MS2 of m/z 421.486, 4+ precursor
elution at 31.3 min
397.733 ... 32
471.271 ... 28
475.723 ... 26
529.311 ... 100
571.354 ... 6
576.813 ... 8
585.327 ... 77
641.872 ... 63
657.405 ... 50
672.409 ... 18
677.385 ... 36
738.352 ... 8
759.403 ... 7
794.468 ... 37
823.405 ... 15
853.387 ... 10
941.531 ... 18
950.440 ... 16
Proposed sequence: VETAIDLFHKPSGIR (high, 99%)
Mods: none
Chemical formula: C76H123N21O22
Theoretical neutral mass: 1681.9152 Da
Matched intensity: 81%
Backbone bonds with an ion: 7 of 14
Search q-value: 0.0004
Precursor neutral mass: 1681.915 Da
Assignments:
ion	m/z
y7^2	397.733
y8^2	471.271
y5	529.311
y10-17^2	576.813
y10^2	585.327
y11^2	641.872
y6	657.405
y12^2	677.385
y7	794.468
y8	941.531

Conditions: The sample was sourced from Arabidopsis thaliana. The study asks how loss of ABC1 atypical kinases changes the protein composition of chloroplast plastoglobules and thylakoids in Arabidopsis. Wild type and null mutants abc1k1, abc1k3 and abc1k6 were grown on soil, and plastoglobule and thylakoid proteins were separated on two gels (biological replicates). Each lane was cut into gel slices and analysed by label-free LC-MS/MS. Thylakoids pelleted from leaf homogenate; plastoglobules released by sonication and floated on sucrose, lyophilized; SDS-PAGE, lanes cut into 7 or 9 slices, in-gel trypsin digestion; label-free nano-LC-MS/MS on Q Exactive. The sample: strain: Col-0; time: 2.5 weeks growth; medium: soil, 16 hour photoperiod. The sample was digested using trypsin. Measurements were performed with Q Exactive as the instrument.